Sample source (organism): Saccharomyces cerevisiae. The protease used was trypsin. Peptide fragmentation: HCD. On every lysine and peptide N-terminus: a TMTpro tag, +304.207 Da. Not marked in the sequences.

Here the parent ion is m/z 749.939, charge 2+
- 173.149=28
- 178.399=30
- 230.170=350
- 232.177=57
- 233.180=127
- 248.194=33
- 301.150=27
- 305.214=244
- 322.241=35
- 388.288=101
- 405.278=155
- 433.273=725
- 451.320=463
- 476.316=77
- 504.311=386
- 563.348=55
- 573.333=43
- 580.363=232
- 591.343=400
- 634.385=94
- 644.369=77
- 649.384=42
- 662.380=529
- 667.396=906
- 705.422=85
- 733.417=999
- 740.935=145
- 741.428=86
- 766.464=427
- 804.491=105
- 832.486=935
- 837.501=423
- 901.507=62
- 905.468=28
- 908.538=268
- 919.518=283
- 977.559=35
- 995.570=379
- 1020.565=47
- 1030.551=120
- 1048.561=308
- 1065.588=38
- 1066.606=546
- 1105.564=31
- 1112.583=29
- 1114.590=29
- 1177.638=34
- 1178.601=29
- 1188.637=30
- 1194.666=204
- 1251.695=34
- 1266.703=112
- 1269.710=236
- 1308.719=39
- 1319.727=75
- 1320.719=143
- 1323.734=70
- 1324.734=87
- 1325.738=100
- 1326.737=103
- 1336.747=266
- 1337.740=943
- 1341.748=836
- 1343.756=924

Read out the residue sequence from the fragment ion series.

Precursor m/z 749.939, charge 2+, neutral mass 1497.863 Da.

y series from the C-terminal end, starting value H2O + H+ (19.018):
y1 451.320: +432.302 = K(+304.21)
y2 580.363: +129.043 = E
y3 667.396: +87.033 = S
y4 766.464: +99.068 = V
y5 837.501: +71.037 = A
y6 908.538: +71.037 = A
y7 995.570: +87.032 = S
y8 1066.606: +71.036 = A
Whole peptide (MH+) minus the last y ion: 432.26 = Q with the terminal +304.21

Take a proton (1.007) as the start and read the b series from the N-terminus:
b1 433.273: +432.266 = Q with the terminal +304.21
b2 504.311: +71.038 = A
b3 591.343: +87.032 = S
b4 662.380: +71.037 = A
b5 733.417: +71.037 = A
b6 832.486: +99.069 = V
b7 919.518: +87.032 = S
b8 1048.561: +129.043 = E
Step from the final b ion to the whole peptide (MH+ - H2O): 432.30 = K(+304.21)

The peptide QASAAVSEK is the match, with a theoretical mass of 1497.865 Da.

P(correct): 99%
Peaks accounted for:
301.150 → int(ASAA)
305.214 → whole tag
405.278 → a1
433.273 → b1
451.320 → y1
476.316 → a2
504.311 → b2
563.348 → a3
573.333 → b3-H2O
580.363 → y2
591.343 → b3
634.385 → a4
644.369 → b4-H2O
649.384 → y3-H2O
662.380 → b4
667.396 → y3
705.422 → a5
733.417 → b5
740.935 → parent-H2O^2
741.428 → parent-NH3^2
766.464 → y4
804.491 → a6
832.486 → b6
837.501 → y5
901.507 → b7-H2O
908.538 → y6
919.518 → b7
977.559 → y7-H2O
995.570 → y7
1020.565 → a8
1030.551 → b8-H2O
1048.561 → b8
1066.606 → y8